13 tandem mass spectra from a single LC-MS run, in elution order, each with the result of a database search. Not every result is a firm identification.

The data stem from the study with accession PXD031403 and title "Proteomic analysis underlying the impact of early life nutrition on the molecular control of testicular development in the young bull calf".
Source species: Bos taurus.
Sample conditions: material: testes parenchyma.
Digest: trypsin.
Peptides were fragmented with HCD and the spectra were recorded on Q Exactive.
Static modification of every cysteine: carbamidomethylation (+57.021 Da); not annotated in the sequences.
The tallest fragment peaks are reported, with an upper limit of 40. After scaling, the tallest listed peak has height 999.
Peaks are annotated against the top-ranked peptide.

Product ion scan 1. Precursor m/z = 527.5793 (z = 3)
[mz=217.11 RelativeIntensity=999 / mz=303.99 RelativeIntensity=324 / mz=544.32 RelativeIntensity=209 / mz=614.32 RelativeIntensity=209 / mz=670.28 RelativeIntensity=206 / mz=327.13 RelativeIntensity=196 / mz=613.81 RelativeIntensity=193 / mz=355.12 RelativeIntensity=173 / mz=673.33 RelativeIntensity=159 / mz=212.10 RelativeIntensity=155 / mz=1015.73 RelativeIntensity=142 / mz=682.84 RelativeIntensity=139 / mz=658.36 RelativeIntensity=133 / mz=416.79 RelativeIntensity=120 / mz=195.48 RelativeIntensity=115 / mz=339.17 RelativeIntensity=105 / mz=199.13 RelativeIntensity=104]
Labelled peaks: 544.32 -> y5, 658.36 -> y6, 613.81 -> y11^2, 355.12 -> b3, 673.33 -> y12-H2O^2, 327.13 -> internal PND, 614.32 -> y11^2 M+1
Suggested sequence: GCHPNDIENPRGSK, probability 60%

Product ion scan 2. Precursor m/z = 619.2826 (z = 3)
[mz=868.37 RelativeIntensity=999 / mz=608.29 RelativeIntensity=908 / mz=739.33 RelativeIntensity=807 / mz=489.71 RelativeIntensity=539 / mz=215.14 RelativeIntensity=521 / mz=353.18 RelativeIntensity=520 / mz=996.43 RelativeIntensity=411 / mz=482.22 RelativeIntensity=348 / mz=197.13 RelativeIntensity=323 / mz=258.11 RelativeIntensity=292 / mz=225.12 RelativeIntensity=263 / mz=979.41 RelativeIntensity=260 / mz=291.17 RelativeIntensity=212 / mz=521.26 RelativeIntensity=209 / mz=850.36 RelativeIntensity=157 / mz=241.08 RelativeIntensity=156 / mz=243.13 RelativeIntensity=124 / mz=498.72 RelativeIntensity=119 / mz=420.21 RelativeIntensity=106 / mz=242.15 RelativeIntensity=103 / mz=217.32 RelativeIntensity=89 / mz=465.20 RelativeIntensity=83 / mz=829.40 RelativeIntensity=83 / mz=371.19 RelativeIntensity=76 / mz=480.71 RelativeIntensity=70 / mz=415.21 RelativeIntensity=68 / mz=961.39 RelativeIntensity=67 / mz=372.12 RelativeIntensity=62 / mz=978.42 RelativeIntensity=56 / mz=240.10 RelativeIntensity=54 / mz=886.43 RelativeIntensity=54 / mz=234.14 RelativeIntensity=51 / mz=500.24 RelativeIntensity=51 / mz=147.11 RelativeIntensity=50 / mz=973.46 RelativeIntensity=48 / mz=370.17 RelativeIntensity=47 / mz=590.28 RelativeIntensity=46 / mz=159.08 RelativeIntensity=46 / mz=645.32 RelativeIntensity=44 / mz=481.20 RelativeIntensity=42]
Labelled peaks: 147.11 -> y1, 645.32 -> y7, 829.40 -> y9, 415.21 -> y9^2, 886.43 -> y10, 973.46 -> y11, 159.08 -> a2
Suggested sequence: DAEQEPAAASGPSTGGDAPK, probability 90%
Elemental formula: C75H118N22O33 | Precursor mass error: +1.5 ppm | Matched intensity: 5% | Bonds covered: 5 of 19 | Taxon: Bos taurus | Stretches of unproven order: D1-A9, P12-S13, T14-P19
Further peaks fit a co-eluting peptide: ELQEMSTEGSK/2 at m/z 619.78, with 234.14 -> y2, 243.13 -> b2, 291.17 -> y3, 371.19 -> b3, 420.21 -> y4, 500.24 -> b4, 521.26 -> y5, 608.29 -> y6, 739.33 -> y7, 868.37 -> y8, 996.43 -> y9

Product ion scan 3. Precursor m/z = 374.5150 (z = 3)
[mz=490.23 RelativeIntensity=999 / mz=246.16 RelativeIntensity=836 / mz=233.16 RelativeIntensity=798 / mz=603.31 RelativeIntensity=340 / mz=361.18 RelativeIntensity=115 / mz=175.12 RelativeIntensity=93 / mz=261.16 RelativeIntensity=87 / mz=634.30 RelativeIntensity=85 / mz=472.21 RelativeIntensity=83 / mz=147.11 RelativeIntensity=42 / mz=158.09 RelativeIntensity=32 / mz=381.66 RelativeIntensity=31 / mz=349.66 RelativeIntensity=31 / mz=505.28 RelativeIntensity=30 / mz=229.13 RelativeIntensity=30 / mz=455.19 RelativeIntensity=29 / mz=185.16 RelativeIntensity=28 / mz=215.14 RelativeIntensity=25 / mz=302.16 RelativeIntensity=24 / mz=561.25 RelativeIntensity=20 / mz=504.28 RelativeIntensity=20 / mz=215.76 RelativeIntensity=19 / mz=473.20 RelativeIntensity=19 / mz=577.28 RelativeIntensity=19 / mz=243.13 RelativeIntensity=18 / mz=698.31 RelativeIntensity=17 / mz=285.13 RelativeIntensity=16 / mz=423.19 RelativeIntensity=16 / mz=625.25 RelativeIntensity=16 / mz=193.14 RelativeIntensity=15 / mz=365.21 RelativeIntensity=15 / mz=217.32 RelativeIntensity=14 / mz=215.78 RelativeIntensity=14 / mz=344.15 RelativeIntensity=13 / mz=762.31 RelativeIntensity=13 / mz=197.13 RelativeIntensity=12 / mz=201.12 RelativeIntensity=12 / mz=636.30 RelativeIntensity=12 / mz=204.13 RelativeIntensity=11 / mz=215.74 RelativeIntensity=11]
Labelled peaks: 147.11 -> y1, 625.25 -> y5, 762.31 -> y6, 381.66 -> y6^2, 455.19 -> y7^2, 561.25 -> y5-CH4SO, 698.31 -> y6-CH4SO, 349.66 -> y6-CH4SO^2, 423.19 -> y7-CH4SO^2, 185.16 -> a2
Suggested sequence: VIFHM(+15.99)DSEK, probability 90%
Elemental formula: C49H76N12O16S | Precursor mass error: +0.8 ppm | Matched intensity: 6% | Bonds covered: 4 of 8 | Taxon: Bos taurus | Stretches of unproven order: V1-I2, M5-E8

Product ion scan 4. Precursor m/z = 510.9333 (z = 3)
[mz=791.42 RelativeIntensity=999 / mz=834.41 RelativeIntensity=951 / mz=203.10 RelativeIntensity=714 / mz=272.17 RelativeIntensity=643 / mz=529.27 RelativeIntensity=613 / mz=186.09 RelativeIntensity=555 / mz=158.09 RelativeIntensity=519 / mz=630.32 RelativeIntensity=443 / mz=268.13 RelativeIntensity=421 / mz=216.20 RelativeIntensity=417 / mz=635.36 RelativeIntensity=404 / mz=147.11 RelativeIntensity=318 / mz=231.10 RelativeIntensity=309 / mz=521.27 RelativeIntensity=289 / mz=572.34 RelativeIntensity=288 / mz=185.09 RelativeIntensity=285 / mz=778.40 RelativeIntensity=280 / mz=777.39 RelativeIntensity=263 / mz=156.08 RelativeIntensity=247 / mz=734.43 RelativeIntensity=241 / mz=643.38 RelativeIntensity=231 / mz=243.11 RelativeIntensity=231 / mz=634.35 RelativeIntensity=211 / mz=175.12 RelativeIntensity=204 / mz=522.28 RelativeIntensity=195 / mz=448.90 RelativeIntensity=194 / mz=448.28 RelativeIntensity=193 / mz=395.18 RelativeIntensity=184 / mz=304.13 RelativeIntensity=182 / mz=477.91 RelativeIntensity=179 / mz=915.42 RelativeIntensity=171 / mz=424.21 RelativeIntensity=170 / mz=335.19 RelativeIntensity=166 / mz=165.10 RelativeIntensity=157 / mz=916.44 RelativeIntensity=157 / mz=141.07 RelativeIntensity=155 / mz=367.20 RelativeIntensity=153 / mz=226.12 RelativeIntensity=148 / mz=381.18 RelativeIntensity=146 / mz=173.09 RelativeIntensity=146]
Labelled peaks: 147.11 -> y1, 572.34 -> y6, 643.38 -> y7, 448.90 -> y13^3, 477.91 -> y14^3, 395.18 -> b7^2
Suggested sequence: VSHACPHVAPAGSLK, probability 90%
Elemental formula: C66H107N21O19S | Precursor mass error: +0.5 ppm | Matched intensity: 11% | Bonds covered: 6 of 14 | Taxon: Bos taurus | Stretches of unproven order: H3-H7, P10-L14
Further peaks fit a co-eluting peptide: NAGFTPQER/2 at m/z 510.25, with 175.12 -> y1, 186.09 -> b2, 243.11 -> b3, 529.27 -> y4, 630.32 -> y5, 777.39 -> y6, 834.41 -> y7

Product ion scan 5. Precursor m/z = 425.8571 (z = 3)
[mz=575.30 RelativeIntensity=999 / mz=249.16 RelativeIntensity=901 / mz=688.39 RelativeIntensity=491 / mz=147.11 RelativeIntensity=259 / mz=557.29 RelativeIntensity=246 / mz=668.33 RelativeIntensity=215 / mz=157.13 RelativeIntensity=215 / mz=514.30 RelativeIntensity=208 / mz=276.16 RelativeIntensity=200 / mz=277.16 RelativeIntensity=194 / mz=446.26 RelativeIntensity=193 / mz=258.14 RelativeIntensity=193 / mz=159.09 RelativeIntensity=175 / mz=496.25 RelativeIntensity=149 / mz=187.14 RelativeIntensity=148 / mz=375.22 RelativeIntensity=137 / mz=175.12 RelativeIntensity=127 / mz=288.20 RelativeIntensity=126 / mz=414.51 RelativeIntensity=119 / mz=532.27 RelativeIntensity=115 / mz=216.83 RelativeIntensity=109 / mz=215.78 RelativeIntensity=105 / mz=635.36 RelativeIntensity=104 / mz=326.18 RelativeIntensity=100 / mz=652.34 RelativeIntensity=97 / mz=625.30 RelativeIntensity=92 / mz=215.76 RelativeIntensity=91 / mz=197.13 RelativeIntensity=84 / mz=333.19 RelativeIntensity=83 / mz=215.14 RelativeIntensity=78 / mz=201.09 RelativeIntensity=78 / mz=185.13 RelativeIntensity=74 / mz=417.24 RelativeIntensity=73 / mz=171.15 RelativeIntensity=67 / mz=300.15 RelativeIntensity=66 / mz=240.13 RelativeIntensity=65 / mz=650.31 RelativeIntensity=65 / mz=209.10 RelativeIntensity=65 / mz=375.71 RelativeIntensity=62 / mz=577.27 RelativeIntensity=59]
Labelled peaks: 147.11 -> y1, 333.19 -> y2, 496.25 -> y3, 625.30 -> y4, 159.09 -> Imm-W
Suggested sequence: NPAHCAEYWK, probability 90%
Elemental formula: C57H78N16O16S | Precursor mass error: -0.6 ppm | Matched intensity: 11% | Bonds covered: 4 of 9 | Stretches of unproven order: N1-A6

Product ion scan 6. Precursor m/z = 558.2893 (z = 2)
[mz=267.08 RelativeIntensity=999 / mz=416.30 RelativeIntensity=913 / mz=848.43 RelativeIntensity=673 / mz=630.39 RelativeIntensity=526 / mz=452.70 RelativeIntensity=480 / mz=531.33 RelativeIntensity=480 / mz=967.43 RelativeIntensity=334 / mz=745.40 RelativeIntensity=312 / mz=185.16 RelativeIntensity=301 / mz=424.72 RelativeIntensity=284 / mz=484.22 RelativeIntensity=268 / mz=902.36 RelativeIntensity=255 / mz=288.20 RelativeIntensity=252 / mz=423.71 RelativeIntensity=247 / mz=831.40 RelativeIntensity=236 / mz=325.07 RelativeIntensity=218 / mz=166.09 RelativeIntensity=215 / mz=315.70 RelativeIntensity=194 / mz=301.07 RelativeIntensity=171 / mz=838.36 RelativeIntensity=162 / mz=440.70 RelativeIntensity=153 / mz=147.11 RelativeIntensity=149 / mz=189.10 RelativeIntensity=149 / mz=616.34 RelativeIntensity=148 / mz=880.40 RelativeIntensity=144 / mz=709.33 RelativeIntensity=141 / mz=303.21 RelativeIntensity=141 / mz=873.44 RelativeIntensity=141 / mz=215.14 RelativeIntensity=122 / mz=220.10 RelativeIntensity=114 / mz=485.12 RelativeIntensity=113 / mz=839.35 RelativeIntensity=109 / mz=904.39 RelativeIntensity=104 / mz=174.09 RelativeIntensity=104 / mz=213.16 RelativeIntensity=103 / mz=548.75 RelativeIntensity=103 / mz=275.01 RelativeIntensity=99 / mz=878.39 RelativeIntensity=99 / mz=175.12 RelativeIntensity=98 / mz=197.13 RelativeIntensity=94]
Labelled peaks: 175.12 -> y1, 616.34 -> y5, 873.44 -> y7, 215.14 -> a2
Suggested sequence: ELQEQELAR, probability 90%
Elemental formula: C46H78N14O18 | Precursor mass error: +2.0 ppm | Matched intensity: 5% | Bonds covered: 3 of 8 | Taxon: Bos taurus | Stretches of unproven order: E1-L2, Q3-E4, Q5-A8

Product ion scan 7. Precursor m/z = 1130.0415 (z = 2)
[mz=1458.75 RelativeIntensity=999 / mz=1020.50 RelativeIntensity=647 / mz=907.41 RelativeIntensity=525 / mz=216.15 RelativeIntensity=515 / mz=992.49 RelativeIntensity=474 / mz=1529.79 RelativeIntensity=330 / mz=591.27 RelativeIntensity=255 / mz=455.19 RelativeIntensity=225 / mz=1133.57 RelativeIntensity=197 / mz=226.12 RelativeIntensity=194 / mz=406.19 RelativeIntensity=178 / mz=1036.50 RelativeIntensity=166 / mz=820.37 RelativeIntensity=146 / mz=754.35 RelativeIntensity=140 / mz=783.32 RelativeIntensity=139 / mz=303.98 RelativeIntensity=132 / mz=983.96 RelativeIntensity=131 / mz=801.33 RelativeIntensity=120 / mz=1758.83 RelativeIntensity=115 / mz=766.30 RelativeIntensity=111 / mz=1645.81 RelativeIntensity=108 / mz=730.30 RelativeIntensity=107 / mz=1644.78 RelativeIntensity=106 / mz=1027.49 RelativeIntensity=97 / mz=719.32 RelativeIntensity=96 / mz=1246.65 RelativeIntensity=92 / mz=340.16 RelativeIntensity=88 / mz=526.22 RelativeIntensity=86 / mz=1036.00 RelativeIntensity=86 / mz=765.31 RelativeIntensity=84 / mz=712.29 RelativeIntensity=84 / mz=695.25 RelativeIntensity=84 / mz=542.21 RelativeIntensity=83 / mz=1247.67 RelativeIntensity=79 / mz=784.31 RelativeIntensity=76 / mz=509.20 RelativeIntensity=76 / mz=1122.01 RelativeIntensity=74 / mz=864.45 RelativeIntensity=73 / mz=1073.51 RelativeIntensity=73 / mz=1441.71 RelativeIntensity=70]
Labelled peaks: 406.19 -> y4, 591.27 -> y6, 719.32 -> y7, 820.37 -> y8, 907.41 -> y9, 1020.50 -> y10, 1133.57 -> y11, 1246.65 -> y12, 1458.75 -> y14, 1529.79 -> y15, 1644.78 -> y16, 1758.83 -> y17, 992.49 -> y19^2, 1036.00 -> y20^2, 730.30 -> b7, 801.33 -> b8, 1441.71 -> y14-NH3, 983.96 -> y19-NH3^2, 1027.49 -> y20-NH3^2, 712.29 -> b7-H2O, 783.32 -> b8-H2O, 784.31 -> b8-NH3, 226.12 -> internal PQ, 340.16 -> internal PQN, 455.19 -> internal PQND, 526.22 -> internal PQNDA, 1036.50 -> y20^2 M+1
Suggested sequence: TSSPQNDAPDLILSTQGQSGDK, probability 99%
Elemental formula: C92H151N27O39 | Precursor mass error: +1.0 ppm | Matched intensity: 78% | Bonds covered: 14 of 21 | Taxon: Bos taurus | Stretches of unproven order: T1-S2, P4-Q5, P9-D10, G17-Q18, S19-K22

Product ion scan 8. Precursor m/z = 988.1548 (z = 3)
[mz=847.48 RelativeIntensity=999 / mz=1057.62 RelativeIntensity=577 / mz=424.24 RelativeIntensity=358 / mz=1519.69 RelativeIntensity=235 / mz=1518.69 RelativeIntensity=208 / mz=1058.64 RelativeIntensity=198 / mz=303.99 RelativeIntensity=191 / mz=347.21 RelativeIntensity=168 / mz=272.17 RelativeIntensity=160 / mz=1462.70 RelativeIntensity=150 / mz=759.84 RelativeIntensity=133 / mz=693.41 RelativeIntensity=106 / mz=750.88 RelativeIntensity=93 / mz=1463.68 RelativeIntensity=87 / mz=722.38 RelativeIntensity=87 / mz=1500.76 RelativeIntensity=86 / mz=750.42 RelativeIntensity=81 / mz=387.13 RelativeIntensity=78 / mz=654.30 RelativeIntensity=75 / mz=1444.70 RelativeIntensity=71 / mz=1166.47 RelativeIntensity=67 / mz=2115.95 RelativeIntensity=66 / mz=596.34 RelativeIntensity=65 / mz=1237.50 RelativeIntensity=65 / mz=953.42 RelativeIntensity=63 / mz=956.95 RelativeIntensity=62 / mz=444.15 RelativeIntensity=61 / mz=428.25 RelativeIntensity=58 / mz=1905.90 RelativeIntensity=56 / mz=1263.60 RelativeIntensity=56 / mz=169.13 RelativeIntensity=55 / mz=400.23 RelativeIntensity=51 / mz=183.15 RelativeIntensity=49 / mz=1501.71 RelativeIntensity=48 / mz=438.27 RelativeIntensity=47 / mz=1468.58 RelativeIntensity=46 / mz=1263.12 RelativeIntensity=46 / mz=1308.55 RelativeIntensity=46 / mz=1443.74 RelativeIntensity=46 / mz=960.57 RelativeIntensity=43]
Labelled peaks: 272.17 -> y2, 400.23 -> y3, 596.34 -> y5, 693.41 -> y6, 347.21 -> y6^2, 750.42 -> y7, 847.48 -> y8, 424.24 -> y8^2, 960.57 -> y9, 1057.62 -> y10, 1443.74 -> y13, 722.38 -> y13^2, 1500.76 -> y14, 750.88 -> y14^2, 438.27 -> b5, 1462.70 -> b15, 1519.69 -> b16, 953.42 -> b19^2, 2115.95 -> b21, 1444.70 -> b15-H2O, 1501.71 -> b16-H2O, 387.13 -> internal PCE, 444.15 -> internal GPCE
Suggested sequence: AGLPVPHTNTGDSSQGPCEPLPGPPVQPR, probability 90%
Elemental formula: C127H200N38O42S | Precursor mass error: +0.8 ppm | Matched intensity: 71% | Bonds covered: 11 of 28 | Taxon: Bos taurus | Stretches of unproven order: A1-V5, P6-Q15, P17-E19, P25-V26, P28-R29

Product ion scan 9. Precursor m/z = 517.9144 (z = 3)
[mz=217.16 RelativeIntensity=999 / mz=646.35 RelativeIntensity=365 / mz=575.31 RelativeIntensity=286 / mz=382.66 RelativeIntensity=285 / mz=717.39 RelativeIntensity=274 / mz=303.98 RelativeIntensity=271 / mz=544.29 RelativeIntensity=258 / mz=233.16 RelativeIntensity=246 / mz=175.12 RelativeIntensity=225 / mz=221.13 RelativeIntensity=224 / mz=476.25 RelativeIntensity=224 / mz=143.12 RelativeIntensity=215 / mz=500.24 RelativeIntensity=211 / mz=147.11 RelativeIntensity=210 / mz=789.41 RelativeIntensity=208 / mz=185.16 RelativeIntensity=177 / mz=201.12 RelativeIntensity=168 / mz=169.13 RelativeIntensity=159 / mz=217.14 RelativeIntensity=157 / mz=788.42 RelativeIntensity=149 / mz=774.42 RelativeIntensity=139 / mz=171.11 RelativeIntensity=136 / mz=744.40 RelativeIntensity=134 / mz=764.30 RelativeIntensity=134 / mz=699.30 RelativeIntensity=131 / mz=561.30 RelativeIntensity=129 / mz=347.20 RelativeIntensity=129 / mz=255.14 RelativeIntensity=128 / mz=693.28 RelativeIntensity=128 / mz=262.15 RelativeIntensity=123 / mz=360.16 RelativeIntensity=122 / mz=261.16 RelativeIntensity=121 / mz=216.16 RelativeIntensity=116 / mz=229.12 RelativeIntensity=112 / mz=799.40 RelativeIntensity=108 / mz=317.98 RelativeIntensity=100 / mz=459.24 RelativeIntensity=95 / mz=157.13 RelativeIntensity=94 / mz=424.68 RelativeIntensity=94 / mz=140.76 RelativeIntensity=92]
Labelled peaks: 175.12 -> y1, 347.20 -> y3, 476.25 -> y4, 575.31 -> y5, 646.35 -> y6, 717.39 -> y7, 788.42 -> y8, 693.28 -> b7, 764.30 -> b8
Suggested sequence: CSGVASMAAAAVETAR, probability 99%
Elemental formula: C61H106N20O23S2 | Precursor mass error: +2.1 ppm | Matched intensity: 25% | Bonds covered: 8 of 15 | Taxon: Bos taurus | Stretches of unproven order: C1-M7, T14-A15

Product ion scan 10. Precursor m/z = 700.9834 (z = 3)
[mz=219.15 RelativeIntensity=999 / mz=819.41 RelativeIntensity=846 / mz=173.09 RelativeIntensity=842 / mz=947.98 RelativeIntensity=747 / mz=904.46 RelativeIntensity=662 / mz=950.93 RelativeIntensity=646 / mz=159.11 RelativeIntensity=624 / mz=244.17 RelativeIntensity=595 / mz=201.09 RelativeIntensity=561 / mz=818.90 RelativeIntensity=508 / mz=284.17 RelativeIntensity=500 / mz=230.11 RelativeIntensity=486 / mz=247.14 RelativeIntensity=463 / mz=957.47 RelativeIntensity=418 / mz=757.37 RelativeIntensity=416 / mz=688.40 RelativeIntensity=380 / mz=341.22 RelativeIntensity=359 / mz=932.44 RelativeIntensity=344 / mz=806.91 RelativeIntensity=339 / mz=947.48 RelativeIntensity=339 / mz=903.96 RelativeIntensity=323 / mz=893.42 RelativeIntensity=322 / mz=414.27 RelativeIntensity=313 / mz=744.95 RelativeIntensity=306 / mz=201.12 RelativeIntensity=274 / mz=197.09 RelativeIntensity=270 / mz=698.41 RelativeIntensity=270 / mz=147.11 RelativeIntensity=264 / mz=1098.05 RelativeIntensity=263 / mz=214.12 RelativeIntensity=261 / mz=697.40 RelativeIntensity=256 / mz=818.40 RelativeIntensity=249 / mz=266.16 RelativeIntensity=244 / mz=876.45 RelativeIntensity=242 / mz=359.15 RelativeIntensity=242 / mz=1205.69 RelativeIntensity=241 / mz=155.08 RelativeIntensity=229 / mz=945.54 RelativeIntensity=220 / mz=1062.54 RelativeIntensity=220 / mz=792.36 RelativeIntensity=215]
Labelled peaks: 147.11 -> y1, 244.17 -> y2, 893.42 -> y15^2, 950.93 -> y16^2, 201.09 -> b2, 173.09 -> a2
Suggested sequence: AEDSGEYHCVYQFLSAPK, probability 60%

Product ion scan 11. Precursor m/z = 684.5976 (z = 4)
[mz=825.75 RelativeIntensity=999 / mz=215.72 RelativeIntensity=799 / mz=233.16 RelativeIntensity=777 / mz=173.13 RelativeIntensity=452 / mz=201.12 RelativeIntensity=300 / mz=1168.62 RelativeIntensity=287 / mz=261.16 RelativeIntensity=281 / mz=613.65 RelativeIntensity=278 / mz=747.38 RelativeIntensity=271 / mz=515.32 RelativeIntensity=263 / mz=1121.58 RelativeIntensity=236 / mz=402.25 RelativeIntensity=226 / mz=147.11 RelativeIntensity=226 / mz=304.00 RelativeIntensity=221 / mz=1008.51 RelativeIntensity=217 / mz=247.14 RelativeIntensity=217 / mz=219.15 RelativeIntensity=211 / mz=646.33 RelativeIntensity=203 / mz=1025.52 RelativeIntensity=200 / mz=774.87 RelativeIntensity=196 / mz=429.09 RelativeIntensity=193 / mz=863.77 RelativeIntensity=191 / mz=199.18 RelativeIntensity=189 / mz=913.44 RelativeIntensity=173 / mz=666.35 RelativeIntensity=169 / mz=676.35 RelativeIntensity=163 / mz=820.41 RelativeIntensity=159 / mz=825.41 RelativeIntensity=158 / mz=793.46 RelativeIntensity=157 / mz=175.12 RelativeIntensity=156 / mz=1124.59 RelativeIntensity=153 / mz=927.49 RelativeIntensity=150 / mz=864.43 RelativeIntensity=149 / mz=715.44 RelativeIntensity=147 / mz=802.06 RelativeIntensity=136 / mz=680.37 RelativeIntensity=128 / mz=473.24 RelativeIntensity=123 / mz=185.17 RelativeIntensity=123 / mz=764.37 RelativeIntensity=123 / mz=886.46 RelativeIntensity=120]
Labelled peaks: 147.11 -> y1, 473.24 -> y8^2, 774.87 -> y13^2, 764.37 -> y20^3, 825.75 -> y22^3, 261.16 -> b2, 802.06 -> b21^3, 863.77 -> b23^3, 201.12 -> y2-NH3, 233.16 -> a2
Suggested sequence: FLALLREEGASPLDYDHELFSNAK, probability 90%
Elemental formula: C124H187N31O39 | Precursor mass error: +0.4 ppm | Matched intensity: 34% | Bonds covered: 6 of 23 | Taxon: Bos taurus | Stretches of unproven order: F1-L2, A3-L4, L5-S11, P12-D16, H17-S21, N22-A23

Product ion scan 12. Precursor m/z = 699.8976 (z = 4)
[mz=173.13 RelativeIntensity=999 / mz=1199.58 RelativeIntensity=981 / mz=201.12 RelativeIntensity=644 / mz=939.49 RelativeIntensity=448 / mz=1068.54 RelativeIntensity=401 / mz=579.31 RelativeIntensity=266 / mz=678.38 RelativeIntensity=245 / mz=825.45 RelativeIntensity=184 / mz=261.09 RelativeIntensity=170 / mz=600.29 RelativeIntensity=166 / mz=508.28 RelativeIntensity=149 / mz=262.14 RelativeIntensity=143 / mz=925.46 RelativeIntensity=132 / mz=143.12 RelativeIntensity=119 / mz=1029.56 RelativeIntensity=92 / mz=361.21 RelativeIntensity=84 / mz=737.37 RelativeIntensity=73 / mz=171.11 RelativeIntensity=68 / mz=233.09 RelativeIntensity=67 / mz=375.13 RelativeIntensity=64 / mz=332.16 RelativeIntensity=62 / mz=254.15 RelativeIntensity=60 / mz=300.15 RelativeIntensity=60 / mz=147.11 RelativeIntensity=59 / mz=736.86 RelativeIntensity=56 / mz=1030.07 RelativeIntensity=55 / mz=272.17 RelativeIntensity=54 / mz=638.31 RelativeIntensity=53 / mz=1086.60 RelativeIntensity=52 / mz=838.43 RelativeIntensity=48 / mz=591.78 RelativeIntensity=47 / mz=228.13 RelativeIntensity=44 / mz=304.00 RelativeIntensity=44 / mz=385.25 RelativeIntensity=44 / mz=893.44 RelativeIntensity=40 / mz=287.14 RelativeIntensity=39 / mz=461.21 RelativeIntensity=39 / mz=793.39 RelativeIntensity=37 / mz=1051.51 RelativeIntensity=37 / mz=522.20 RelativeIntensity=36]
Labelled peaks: 147.11 -> y1, 1029.56 -> y18^2, 171.11 -> b2, 300.15 -> b3, 143.12 -> a2
Suggested sequence: GIEVVQLNLSRPIEEQGPLDVIIHK, probability 60%
Further peaks fit a co-eluting peptide: TVMENFVAFVDK/2 at m/z 700.35, with 201.12 -> b2, 262.14 -> y2, 332.16 -> b3, 361.21 -> y3, 461.21 -> b4, 508.28 -> y4, 579.31 -> y5, 678.38 -> y6, 825.45 -> y7, 939.49 -> y8, 1068.54 -> y9, 1199.58 -> y10

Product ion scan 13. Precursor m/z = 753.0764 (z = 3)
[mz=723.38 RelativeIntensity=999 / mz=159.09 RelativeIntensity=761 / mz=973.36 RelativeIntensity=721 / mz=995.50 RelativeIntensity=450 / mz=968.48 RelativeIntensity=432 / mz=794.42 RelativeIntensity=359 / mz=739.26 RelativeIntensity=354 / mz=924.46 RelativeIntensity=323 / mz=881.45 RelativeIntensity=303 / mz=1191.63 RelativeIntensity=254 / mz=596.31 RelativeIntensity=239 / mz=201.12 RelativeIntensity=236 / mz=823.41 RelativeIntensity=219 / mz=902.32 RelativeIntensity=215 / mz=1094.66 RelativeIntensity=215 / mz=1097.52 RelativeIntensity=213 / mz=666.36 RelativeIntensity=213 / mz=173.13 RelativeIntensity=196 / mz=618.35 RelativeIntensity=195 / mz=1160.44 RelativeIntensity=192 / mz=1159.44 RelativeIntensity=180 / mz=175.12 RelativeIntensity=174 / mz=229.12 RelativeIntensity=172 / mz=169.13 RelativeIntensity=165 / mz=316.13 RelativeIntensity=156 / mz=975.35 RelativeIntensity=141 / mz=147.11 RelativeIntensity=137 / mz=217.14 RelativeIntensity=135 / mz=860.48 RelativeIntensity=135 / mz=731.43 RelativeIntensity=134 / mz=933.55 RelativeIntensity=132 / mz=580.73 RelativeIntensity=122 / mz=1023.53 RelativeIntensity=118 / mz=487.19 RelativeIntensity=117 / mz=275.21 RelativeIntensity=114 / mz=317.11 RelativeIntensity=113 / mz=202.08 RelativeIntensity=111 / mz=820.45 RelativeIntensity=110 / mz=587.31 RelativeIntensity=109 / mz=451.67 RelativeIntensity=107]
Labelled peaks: 147.11 -> y1, 275.21 -> y2, 618.35 -> y5, 731.43 -> y6, 860.48 -> y7, 1023.53 -> y8, 229.12 -> b2, 820.45 -> b7, 933.55 -> b8, 201.12 -> a2
Suggested sequence: VEELLHVIGPFYEIVEDKK, probability 99%
Elemental formula: C106H165N23O31 | Precursor mass error: +1.4 ppm | Matched intensity: 15% | Bonds covered: 9 of 18 | Taxon: Bos taurus | Stretches of unproven order: V1-E2, E3-V7, G9-F11, V15-D17